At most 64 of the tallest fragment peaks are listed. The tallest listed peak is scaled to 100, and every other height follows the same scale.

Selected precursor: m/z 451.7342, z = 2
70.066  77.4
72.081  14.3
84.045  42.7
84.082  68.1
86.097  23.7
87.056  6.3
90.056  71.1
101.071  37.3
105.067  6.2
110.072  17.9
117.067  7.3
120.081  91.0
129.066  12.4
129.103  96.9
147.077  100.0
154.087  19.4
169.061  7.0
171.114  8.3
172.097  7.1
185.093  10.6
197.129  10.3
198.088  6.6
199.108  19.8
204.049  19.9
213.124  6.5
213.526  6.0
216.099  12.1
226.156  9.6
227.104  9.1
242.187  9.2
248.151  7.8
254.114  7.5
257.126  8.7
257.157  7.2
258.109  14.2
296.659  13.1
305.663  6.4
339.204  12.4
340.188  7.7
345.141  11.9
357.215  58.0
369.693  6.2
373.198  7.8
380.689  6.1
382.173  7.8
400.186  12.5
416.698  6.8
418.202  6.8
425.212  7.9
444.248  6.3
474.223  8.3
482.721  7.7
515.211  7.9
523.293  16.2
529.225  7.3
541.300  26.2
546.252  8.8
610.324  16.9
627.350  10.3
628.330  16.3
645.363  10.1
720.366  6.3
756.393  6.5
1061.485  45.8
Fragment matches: 90.06 y1; 147.08 y2; 546.25 y6; 242.19 b2; 357.22 b3; 541.30 b5; 628.33 b6; 756.39 b7; 129.07 y2-H2O; 257.13 y3-H2O; 258.11 y3-NH3; 345.14 y4-NH3; 529.23 y6-NH3; 339.20 b3-H2O; 340.19 b3-NH3; 523.29 b5-H2O; 610.32 b6-H2O; 305.66 b6-H2O 2+; 369.69 b7-H2O 2+; 400.19 internal PSSQ; 70.07 immonium P; 84.05 immonium Q-NH3; 84.08 immonium K-NH3; 86.10 immonium L/I; 101.07 immonium Q
Matches: {"KLDPSSQGA": 0.99}
Mods: none; Elemental formula: C37H63N11O15; Calculated monoisotopic mass: 901.4505 Da; Mass error: +3.7 ppm; Share of listed intensity explained: 54%; Neutral mass: 901.454 Da

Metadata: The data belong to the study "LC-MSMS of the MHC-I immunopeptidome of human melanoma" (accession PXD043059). Taxon: Homo sapiens. Tissue or cell lysis in CHAPS buffer, MHC I immunoprecipitation with W6/32 antibody beads, acid elution, C18 stage-tip peptide isolation; nanoLC-MS/MS on Orbitrap (Q Exactive HF / HF-X), positive mode, data-dependent acquisition. Recorded for this sample: extract: MHC class I immunoprecipitated peptides. The samples were not digested with a protease.